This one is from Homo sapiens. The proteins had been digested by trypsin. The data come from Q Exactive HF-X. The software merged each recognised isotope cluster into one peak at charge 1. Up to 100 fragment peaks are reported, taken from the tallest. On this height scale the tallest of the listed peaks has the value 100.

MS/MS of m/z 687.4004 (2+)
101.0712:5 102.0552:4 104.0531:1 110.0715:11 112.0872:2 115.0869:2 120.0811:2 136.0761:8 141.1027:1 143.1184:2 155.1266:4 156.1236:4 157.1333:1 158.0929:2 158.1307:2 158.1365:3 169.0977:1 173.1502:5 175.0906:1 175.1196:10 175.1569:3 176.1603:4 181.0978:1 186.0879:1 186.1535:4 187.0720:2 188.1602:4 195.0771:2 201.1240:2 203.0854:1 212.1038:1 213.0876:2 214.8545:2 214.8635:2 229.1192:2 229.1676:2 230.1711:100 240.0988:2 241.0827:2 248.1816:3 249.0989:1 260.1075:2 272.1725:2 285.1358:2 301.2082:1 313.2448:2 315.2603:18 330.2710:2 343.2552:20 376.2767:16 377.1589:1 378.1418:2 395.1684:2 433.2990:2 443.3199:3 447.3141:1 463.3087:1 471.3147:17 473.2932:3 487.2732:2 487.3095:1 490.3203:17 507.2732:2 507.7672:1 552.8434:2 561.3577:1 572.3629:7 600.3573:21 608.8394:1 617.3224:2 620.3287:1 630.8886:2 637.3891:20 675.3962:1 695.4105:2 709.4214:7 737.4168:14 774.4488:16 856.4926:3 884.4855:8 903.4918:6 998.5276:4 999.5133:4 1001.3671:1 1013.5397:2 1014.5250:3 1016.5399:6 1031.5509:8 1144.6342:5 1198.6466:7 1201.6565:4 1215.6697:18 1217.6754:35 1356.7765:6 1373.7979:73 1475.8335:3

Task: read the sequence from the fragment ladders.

The 2+ precursor ion, m/z 687.4004, has neutral mass 1372.786 Da.

The y ladder begins at 19.018 (water plus a proton) and is read from the C-terminus:
y1 376.2767: +357.2589 = K(+229.16)
y2 490.3203: +114.0436 = N
y3 637.3891: +147.0688 = F
y4 774.4488: +137.0597 = H
y5 903.4918: +129.0430 = E
y6 1031.5509: +128.0591 = Q
MH+ minus the last y ion: 342.24 = L/I with the terminal +229.16

The b series goes from the N-terminus, and its starting value is a proton (1.007):
b1 343.2552: +342.2479 = L/I with the terminal +229.16
b2 471.3147: +128.0595 = Q
b3 600.3573: +129.0426 = E
b4 737.4168: +137.0595 = H
b5 884.4855: +147.0687 = F
b6 998.5276: +114.0421 = N
How far from the last b ion to MH+ minus water? 357.26 = K(+229.16)

The spectrum matches [TMT6plex]-IQEHFNK[TMT6plex], whose calculated mass is 1372.787 Da. Caveat: nothing in these steps tells L from I.

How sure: 99%
Ion assignments:
376.2767,y1
490.3203,y2
637.3891,y3
774.4488,y4
903.4918,y5
1031.5509,y6
343.2552,b1
471.3147,b2
600.3573,b3
737.4168,b4
884.4855,b5
998.5276,b6
473.2932,y2-17
1013.5397,y6-18
1014.5250,y6-17
507.2732,y6-18^2+
507.7672,y6-17^2+
315.2603,a1
443.3199,a2
572.3629,a3
709.4214,a4
856.4926,a5
1373.7979,prec
377.1589,QEH-18 internal
395.1684,QEH internal
101.0712,imm. Q
102.0552,imm. E
110.0715,imm. H
120.0811,imm. F
230.1711,tag ion